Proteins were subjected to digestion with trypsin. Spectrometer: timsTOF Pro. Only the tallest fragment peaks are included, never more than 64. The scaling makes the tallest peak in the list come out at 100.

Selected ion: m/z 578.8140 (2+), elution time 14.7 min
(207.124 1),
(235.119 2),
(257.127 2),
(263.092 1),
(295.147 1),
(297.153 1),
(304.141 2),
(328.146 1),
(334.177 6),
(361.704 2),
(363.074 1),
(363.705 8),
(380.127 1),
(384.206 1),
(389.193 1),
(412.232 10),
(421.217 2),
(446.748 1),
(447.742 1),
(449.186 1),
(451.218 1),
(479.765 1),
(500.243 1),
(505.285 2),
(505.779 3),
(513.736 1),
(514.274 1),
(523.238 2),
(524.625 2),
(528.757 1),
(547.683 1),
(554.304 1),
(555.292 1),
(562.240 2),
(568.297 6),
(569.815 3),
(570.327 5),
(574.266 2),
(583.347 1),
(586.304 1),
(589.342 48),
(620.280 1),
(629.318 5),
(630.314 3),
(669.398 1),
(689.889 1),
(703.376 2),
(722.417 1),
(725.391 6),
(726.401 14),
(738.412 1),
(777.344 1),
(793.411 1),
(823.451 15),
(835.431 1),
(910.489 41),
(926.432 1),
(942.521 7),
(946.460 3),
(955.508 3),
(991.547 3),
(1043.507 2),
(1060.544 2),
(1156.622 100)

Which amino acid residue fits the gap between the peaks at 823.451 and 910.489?
It works out to 87.038, which fits serine (S) (residue mass 87.032).

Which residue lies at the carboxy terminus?
Arginine (R).

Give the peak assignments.
589.342 y5 | 726.401 y6 | 363.705 y6^2 | 823.451 y7 | 412.232 y7^2 | 910.489 y8 | 505.285 y9^2 | 334.177 b3 | 568.297 b5 | 835.431 b8 | 446.748 y8-H2O^2 | 991.547 y9-H2O | 569.815 parent-H2O^2 | 1156.622 parent | 207.124 internal PH-CO | 235.119 internal PH | 421.217 internal VSPH

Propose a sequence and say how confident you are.
FVSPHPIGFR (prob. 0.99)

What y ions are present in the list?
y5, y6, y7, y8 and y9.